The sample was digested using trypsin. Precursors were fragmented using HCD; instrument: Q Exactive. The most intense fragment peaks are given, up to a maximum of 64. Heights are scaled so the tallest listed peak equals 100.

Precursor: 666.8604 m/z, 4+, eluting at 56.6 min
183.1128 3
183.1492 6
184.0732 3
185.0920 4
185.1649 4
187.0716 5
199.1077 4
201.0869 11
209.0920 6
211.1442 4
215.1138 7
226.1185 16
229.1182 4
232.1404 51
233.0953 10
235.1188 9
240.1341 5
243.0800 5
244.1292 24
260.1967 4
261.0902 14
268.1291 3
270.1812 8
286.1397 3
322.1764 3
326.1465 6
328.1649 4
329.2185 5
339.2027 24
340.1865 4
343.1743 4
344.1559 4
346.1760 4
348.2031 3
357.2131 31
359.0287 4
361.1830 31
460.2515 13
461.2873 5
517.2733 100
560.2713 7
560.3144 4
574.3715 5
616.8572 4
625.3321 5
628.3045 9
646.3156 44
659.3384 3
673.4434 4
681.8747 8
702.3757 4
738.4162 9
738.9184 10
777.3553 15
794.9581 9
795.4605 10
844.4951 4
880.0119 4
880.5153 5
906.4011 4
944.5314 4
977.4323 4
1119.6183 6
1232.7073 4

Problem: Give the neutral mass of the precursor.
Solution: The neutral mass is 2663.412 Da, from (m/z − 1.00728) × 4.

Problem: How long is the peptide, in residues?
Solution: A total of 24 residues.

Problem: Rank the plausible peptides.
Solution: {"DKLPTFVDVPHLLLVAEMEGVEGR": "firm"}

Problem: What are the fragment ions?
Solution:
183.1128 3 ?
183.1492 6 int. LP-CO
184.0732 3 ?
185.0920 4 ?
185.1649 4 ?
187.0716 5 int. EG
199.1077 4 int. PT
201.0869 11 int. AE
209.0920 6 ?
211.1442 4 int. LP
215.1138 7 y2-NH3
226.1185 16 b2-H2O
229.1182 4 int. VE
232.1404 51 y2
233.0953 10 int. EM-CO
235.1188 9 int. PH
240.1341 5 ?
243.0800 5 int. EM-H2O
244.1292 24 b2
260.1967 4 ?
261.0902 14 int. EM
268.1291 3 int. EGV-H2O
270.1812 8 ?
286.1397 3 int. EGV
322.1764 3 ?
326.1465 6 ?
328.1649 4 int. PTF-H2O
329.2185 5 a3
339.2027 24 b3-H2O
340.1865 4 b3-NH3
343.1743 4 y3-H2O
344.1559 4 y3-NH3
346.1760 4 int. PTF
348.2031 3 int. PHL
357.2131 31 b3
359.0287 4 ?
361.1830 31 y3
460.2515 13 y4
461.2873 5 int. PHLL
517.2733 100 y5
560.2713 7 int. PTFVD
560.3144 4 ?
574.3715 5 int. PHLLL
616.8572 4 ?
625.3321 5 b11++
628.3045 9 y6-H2O
646.3156 44 y6
659.3384 3 int. PTFVDV
673.4434 4 int. PHLLLV
681.8747 8 b12++
702.3757 4 b6
738.4162 9 b13++
738.9184 10 b13++ 13C
777.3553 15 y7
794.9581 9 b14++
795.4605 10 b14++ 13C
844.4951 4 b15++
880.0119 4 b16++
880.5153 5 b16++ 13C
906.4011 4 y8
944.5314 4 b17++
977.4323 4 y9
1119.6183 6 ?
1232.7073 4 ?

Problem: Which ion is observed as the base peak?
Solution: Peak at m/z 517.2733, assigned y5: the last 5 residues (GVEGR), charge 1+.